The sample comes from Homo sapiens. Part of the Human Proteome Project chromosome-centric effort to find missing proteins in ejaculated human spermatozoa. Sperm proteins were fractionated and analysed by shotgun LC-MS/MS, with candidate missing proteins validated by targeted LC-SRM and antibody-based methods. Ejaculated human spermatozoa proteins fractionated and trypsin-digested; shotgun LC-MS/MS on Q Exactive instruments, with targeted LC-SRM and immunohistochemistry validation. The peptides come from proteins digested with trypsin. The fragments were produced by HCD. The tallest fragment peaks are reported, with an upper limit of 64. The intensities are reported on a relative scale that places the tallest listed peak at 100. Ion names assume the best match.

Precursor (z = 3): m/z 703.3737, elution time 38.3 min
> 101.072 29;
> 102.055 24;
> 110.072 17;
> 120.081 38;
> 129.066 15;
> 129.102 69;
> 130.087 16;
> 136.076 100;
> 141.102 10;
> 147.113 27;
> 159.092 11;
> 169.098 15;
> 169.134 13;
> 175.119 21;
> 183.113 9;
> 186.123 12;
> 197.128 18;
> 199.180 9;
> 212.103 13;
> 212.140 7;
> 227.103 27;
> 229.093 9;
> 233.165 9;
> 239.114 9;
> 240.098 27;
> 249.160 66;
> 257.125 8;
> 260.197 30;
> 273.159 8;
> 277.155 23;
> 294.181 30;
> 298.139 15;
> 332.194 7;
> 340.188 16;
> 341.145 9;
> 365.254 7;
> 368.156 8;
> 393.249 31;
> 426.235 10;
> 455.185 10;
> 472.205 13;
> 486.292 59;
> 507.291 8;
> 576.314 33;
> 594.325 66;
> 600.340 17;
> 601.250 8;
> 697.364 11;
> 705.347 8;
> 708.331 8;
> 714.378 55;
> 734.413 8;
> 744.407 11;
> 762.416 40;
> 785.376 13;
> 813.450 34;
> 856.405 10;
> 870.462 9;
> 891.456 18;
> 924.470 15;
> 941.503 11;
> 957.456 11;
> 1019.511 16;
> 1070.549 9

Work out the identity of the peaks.
immonium Q (101.072) | immonium E (102.055) | y1-H2O (129.102) | y1-NH3 (130.087) | immonium Y (136.076) | y1 (147.113) | a2 (249.160) | y2 (260.197) | b2 (277.155) | internal PPV (294.181) | internal PAE (298.139) | internal PEL (340.188) | internal NPE (341.145) | internal PPVV (393.249) | internal NNPE (455.185) | y4 (486.292) | internal PPVVGG (507.291) | y5 (600.340) | precursor-H2O+++ (697.364) | y6 (714.378) | y7 (813.450) | y8-NH3 (924.470) | y8 (941.503) | y9 (1070.549)

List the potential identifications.
YLPPVVGGSPAEQVNNPELK
Reliability: confident

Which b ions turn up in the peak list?
b2.

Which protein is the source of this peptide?
Glypican-2 (GPC2, Q8N158), residues 438 to 457.

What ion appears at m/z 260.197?
m/z 260.197 is due to y2, that is, the last 2 residues (LK), charge 1+.

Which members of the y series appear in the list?
y1, y2, y4, y5, y6, y7, y8 and y9.